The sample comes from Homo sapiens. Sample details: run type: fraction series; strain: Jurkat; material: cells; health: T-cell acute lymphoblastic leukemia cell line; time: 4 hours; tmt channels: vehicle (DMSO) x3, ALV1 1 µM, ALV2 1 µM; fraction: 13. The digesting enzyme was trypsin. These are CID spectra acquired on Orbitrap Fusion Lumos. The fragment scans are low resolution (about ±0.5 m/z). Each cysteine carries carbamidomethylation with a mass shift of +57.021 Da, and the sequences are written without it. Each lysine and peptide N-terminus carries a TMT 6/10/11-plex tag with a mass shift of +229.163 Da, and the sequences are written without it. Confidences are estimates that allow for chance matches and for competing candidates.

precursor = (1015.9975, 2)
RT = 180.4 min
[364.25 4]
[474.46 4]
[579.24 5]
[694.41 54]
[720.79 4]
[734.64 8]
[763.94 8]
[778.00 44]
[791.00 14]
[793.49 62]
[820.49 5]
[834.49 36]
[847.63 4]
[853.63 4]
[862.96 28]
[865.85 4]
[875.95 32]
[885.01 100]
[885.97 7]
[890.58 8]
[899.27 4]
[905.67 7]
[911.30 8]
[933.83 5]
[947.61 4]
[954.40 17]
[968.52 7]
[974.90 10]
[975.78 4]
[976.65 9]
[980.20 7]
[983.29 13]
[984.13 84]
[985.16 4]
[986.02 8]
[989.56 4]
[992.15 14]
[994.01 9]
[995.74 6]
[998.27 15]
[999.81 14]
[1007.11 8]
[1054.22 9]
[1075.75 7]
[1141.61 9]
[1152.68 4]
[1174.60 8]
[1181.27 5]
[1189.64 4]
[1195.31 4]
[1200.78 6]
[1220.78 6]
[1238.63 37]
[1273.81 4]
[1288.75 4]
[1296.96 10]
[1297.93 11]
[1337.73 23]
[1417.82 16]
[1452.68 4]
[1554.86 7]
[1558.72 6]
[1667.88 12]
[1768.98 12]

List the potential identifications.
1. YWDVPPPGFEHITPM[Oxidation] (firm)

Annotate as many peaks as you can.
364.25,y3+
474.46,y8++
579.24,b2+
694.41,b3+
778.00,b11++
793.49,b4+
834.49,b12++
885.01,b13++
890.58,b5+ or y7+
947.61,y8+
1007.11,prec-H2O++
1141.61,y10+ or b8+
1220.78,y11-H2O+
1238.63,y11+
1288.75,b9+
1337.73,y12+
1417.82,b10+
1452.68,y13+
1554.86,b11+
1667.88,b12+
1768.98,b13+

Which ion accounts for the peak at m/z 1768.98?
Assignment for m/z 1768.98: b13+, i.e. the first 13 residues (YWDVPPPGFEHIT), charge 1+.

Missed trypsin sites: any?
No missed cleavages.

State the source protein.
Splicing factor U2AF 65 kDa subunit (U2AF2, P26368), residues 91 to 105.